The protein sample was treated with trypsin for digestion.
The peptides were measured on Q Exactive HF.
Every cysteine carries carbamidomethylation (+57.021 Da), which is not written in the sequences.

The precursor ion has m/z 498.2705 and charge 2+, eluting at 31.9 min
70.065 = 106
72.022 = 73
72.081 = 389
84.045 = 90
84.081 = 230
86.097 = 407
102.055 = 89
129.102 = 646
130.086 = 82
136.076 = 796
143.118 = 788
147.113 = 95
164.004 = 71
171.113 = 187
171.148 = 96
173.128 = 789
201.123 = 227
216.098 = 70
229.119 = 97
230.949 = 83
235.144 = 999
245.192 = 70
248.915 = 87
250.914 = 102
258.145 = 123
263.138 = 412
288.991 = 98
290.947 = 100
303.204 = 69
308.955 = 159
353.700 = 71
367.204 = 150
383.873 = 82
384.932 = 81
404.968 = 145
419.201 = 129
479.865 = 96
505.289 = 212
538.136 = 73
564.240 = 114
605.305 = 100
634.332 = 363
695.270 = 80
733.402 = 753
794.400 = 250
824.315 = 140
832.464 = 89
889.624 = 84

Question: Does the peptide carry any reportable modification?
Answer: None to report.

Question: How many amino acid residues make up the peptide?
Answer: The peptide is 8 residues long.

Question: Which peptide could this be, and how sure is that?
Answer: YVVEAMRK
Probability correct: 0.99

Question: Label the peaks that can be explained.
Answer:
m/z 147.113: y1
m/z 505.289: y4
m/z 634.332: y5
m/z 733.402: y6
m/z 367.204: y6++
m/z 832.464: y7
m/z 263.138: b2
m/z 129.102: y1-H2O
m/z 130.086: y1-NH3
m/z 235.144: a2
m/z 201.123: internal VE-CO
m/z 229.119: internal VE
m/z 72.081: imm. V
m/z 84.045: imm. E-H2O
m/z 84.081: imm. K-NH3
m/z 102.055: imm. E
m/z 136.076: imm. Y